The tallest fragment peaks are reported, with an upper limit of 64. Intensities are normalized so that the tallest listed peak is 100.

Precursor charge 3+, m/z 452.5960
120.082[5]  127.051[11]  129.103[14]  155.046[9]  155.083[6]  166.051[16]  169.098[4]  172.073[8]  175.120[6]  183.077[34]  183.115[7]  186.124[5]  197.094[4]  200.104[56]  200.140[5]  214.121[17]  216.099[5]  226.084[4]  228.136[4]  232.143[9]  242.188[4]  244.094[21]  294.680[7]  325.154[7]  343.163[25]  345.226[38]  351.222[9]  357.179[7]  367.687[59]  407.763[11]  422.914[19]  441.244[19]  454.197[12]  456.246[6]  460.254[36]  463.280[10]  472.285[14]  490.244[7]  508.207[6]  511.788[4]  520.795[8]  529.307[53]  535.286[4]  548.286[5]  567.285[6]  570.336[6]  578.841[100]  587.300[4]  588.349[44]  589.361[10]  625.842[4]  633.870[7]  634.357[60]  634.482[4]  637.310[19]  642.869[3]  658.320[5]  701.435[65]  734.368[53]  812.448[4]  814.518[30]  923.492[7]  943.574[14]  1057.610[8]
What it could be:
* AQVNEILKDIGR (prob. 99%)
Cleavages seen: 11 of 11
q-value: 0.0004
Source protein: Heterodisulfide reductase subunit B (SAMN02745219_00973, A0A1M6DMQ0)
Residues whose order the peaks leave open: none
Interpreted peaks:
y_1 175.120
b_2-NH3 183.077
internal VN-CO 186.124
b_2 200.104
internal QV-CO 200.140
internal VN 214.121
internal NE-CO 216.099
internal NE-H2O 226.084
internal QV 228.136
y_2 232.143
internal LK 242.188
internal NE 244.094
y_5++ 294.680
internal VNE-H2O 325.154
internal VNE 343.163
y_3 345.226
y_6++ 351.222
internal NEI 357.179
y_7++ 407.763
internal VNEI 456.246
y_4 460.254
y_8-H2O++ 463.280
y_8++ 472.285
y_9-NH3++ 520.795
y_9++ 529.307
y_5-H2O 570.336
y_10++ 578.841
y_5 588.349
y_11-H2O++ 633.870
y_11-NH3++ 634.357
y_11++ 642.869
y_6 701.435
y_7 814.518
y_9 1057.610

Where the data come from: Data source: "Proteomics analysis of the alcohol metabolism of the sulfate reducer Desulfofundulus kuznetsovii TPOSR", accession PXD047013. The sample was taken from Desulfofundulus sp. TPOSR. Sample conditions: strain: TPOSR (DSM 110707); genome: GCF_011393055.1; material: cells; treatment: methanol (20 mM) as electron donor; time: mid-exponential phase. Protease: trypsin. Fragmentation was carried out by HCD, with Orbitrap Exploris 480 as the instrument.